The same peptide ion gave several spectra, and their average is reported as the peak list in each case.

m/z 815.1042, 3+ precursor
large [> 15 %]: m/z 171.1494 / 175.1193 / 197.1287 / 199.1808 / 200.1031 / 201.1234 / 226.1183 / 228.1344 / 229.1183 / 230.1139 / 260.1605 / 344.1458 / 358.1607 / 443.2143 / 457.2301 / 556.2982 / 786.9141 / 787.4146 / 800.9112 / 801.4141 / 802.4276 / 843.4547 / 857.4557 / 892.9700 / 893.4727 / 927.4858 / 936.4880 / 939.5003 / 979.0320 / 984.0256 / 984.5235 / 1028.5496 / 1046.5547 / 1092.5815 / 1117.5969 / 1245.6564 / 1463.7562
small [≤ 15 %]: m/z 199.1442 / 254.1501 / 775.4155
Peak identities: {"y2": 260.1605, "b2": 229.1183, "b3": 358.1607, "b4": 457.2301, "b5": 556.2982, "b7": 802.4276, "b8": 939.5003, "b13": 1463.7562, "b14++": 800.9112, "b15++": 857.4557, "b16++": 892.9700, "b17++": 936.4880, "b19++": 1028.5496, "b20++": 1092.5815, "b17-H2O++": 927.4858, "b18-H2O++": 984.0256, "b18-NH3++": 984.5235, "a2": 201.1234, "VV-CO internal": 171.1494, "VV internal": 199.1442, "AQ internal": 200.1031, "DEV internal": 344.1458, "DEVV internal": 443.2143, "b14++ 13C": 801.4141, "b16++ 13C": 893.4727}
Candidate: IDEVVVFHPLGEQHIASIAQIQ (confident, 99%)
Modifications: none; Molecular formula: C111H175N29O33; Theoretical neutral mass: 2442.2907 Da; Intensity explained: 72%; Bonds covered: 13 of 21; Protein's organism: Escherichia coli; Order taken from the database: I1-D2, V6-F7, P9-Q13, I18-A19, I21-Q22

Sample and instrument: The sample analysed here came from Escherichia coli. How were the ions fragmented? By HCD.